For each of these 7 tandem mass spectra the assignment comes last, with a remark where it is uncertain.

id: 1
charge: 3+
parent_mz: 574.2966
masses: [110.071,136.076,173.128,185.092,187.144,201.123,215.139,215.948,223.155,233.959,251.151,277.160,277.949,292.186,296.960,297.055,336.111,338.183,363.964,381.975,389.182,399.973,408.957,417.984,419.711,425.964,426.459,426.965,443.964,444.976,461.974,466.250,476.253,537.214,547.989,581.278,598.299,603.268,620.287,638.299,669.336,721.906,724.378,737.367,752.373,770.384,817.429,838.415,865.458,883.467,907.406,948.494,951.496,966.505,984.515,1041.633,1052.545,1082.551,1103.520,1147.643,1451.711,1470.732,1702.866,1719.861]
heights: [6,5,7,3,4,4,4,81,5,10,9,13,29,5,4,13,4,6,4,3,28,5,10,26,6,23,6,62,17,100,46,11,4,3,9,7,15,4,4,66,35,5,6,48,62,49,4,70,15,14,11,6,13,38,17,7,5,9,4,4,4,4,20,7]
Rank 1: HLSPYATLTVGDSSHK[Label:13C(6)15N(2)] [high]
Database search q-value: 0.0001
Fragment annotation:
m/z 292.19: y2
m/z 466.25: y4
m/z 581.28: y5
m/z 638.30: y6
m/z 737.37: y7
m/z 838.42: y8
m/z 419.71: y8^2
m/z 951.50: y9
m/z 476.25: y9^2
m/z 1052.55: y10
m/z 1470.73: y14
m/z 251.15: b2
m/z 338.18: b3
m/z 598.30: b5
m/z 669.34: b6
m/z 770.38: b7
m/z 883.47: b8
m/z 984.52: b9
m/z 620.29: y6-18
m/z 752.37: b7-18
m/z 865.46: b8-18
m/z 966.51: b9-18
m/z 223.16: a2
m/z 173.13: int LS-28
m/z 185.09: int SP
m/z 187.14: int TL-28
m/z 201.12: int LS
m/z 215.14: int TL
m/z 110.07: imm H
m/z 136.08: imm Y

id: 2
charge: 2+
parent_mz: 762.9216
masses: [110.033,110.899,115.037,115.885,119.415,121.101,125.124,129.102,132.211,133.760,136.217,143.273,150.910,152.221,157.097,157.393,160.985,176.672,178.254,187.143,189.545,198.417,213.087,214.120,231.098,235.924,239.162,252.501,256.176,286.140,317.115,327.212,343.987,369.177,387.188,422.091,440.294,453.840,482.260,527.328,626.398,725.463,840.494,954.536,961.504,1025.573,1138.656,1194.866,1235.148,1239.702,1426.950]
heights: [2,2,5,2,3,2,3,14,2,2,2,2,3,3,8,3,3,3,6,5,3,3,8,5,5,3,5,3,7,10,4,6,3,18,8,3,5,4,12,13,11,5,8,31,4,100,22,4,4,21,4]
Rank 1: GVETIANDVVSLATK[Label:13C(6)15N(2)] [high]
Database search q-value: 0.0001
Fragment annotation:
m/z 256.18: y2
m/z 327.21: y3
m/z 440.29: y4
m/z 527.33: y5
m/z 626.40: y6
m/z 725.46: y7
m/z 840.49: y8
m/z 954.54: y9
m/z 1025.57: y10
m/z 1138.66: y11
m/z 1239.70: y12
m/z 157.10: b2
m/z 286.14: b3
m/z 387.19: b4
m/z 369.18: b4-18
m/z 482.26: b5-18
m/z 129.10: a2
m/z 213.09: int ET-18
m/z 231.10: int ET

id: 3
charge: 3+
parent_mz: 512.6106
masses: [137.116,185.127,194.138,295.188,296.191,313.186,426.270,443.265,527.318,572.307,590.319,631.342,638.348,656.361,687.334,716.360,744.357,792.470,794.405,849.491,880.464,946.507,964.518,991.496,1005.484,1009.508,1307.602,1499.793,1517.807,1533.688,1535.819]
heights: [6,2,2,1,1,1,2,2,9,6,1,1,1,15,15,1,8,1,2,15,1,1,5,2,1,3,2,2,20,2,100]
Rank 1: R[Label:13C(6)15N(4)]YLESLGEEQR[Label:13C(6)15N(4)]K[Label:13C(6)15N(2)] [low]
Fragment annotation:
m/z 964.52: y8
m/z 443.27: b3
m/z 572.31: b4
m/z 137.12: y1-18
m/z 946.51: y8-18
m/z 1535.82: parent

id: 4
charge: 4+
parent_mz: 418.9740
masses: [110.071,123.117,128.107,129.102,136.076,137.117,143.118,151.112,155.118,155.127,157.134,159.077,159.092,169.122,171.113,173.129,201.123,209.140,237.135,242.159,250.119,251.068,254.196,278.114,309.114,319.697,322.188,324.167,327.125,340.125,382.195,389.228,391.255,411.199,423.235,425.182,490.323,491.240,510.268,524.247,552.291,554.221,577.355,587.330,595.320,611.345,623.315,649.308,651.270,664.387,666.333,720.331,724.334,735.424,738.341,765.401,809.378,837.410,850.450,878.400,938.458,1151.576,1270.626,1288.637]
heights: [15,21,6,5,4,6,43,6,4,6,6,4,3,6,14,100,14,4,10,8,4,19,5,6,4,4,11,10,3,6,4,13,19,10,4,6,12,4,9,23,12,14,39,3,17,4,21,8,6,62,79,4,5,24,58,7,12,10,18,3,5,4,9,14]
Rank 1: TVAIHSDVDASSVHVK[Label:13C(6)15N(2)] [high]
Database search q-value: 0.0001
Fragment annotation:
m/z 155.13: y1
m/z 254.20: y2
m/z 391.26: y3
m/z 490.32: y4
m/z 577.36: y5
m/z 664.39: y6
m/z 735.42: y7
m/z 850.45: y8
m/z 1151.58: y11
m/z 1288.64: y12
m/z 201.12: b2
m/z 938.46: b9
m/z 137.12: y1-18
m/z 1270.63: y12-18
m/z 173.13: a2
m/z 143.12: int VA-28
m/z 159.08: int AS
m/z 171.11: int VA
m/z 209.14: int VH-28
m/z 237.14: int VH
m/z 322.19: int AIH
m/z 324.17: int SVH
m/z 340.13: int HSD
m/z 411.20: int SSVH
m/z 423.24: int SVHV
m/z 110.07: imm H

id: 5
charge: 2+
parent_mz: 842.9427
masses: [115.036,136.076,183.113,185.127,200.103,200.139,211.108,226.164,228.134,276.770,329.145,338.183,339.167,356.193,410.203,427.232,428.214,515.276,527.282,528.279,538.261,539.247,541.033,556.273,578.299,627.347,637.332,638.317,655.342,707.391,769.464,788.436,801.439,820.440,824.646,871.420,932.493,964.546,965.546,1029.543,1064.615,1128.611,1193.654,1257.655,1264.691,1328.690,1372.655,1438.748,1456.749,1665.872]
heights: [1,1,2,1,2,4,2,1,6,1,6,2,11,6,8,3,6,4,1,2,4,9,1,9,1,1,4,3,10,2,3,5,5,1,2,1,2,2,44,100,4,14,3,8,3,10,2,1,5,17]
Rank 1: INQFEDEIGILQHK as its M+1 isotope [very low]
Fragment annotation:
m/z 1328.69: y11
m/z 1456.75: y12
m/z 228.13: b2
m/z 356.19: b3
m/z 1438.75: y12-18
m/z 211.11: b2-17
m/z 338.18: b3-18
m/z 339.17: b3-17
m/z 200.14: a2

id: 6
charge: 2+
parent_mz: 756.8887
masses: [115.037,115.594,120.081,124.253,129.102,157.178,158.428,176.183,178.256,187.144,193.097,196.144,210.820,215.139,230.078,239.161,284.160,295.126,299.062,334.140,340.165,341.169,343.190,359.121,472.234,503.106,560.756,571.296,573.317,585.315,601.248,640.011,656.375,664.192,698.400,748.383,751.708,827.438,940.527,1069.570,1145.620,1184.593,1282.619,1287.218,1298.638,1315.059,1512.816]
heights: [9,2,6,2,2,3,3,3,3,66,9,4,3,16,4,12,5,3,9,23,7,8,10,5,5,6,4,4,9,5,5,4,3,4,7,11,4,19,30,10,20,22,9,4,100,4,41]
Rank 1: TLNDELEIIEGMK[Label:13C(6)15N(2)] [high]
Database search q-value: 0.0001
Fragment annotation:
m/z 343.19: y3
m/z 472.23: y4
m/z 585.32: y5
m/z 698.40: y6
m/z 827.44: y7
m/z 940.53: y8
m/z 1069.57: y9
m/z 1184.59: y10
m/z 1298.64: y11
m/z 215.14: b2
m/z 187.14: a2
m/z 748.38: parent-17^2
m/z 230.08: int ND
m/z 359.12: int NDE

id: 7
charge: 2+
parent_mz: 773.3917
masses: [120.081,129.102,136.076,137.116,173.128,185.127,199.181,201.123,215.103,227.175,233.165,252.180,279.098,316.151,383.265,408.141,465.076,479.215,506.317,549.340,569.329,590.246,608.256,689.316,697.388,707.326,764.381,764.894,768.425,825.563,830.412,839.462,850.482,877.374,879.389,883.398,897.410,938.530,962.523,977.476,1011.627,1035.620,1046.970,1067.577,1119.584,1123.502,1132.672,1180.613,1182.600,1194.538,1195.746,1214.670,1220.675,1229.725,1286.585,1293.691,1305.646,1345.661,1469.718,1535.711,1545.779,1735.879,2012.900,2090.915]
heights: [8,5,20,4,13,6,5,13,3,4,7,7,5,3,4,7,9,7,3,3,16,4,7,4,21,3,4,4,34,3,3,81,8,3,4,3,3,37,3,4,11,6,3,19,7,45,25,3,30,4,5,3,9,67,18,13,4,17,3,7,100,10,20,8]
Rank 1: SLYDEVAAQGEVVR[Label:13C(6)15N(4)] [high]
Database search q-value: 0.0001
Fragment annotation:
m/z 185.13: y1
m/z 383.27: y3
m/z 569.33: y5
m/z 697.39: y6
m/z 768.43: y7
m/z 839.46: y8
m/z 938.53: y9
m/z 1067.58: y10
m/z 1182.60: y11
m/z 1345.66: y12
m/z 201.12: b2
m/z 479.22: b4
m/z 608.26: b5
m/z 707.33: b6
m/z 590.25: b5-18
m/z 689.32: b6-18
m/z 173.13: a2
m/z 764.38: parent-18^2
m/z 1545.78: parent
m/z 279.10: int YD
m/z 408.14: int YDE
m/z 136.08: imm Y
m/z 764.89: parent-18^2 M+1

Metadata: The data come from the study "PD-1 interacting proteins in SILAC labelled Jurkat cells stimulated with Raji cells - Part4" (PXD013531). The sample was taken from Homo sapiens. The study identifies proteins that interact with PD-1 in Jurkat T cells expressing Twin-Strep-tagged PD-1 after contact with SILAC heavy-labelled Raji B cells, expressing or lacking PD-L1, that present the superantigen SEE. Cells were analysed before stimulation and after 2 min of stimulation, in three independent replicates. Sample details: strain: Jurkat T cells with heavy-labelled Raji B cells; material: PD-1-OST affinity-purified complexes from cell lysate; extract: Strep-Tactin affinity purification. Cleaved with trypsin. The instrument in this experiment was Orbitrap Fusion Lumos. Multiply charged fragments may be listed at their singly charged m/z, since the data were charge-deconvoluted.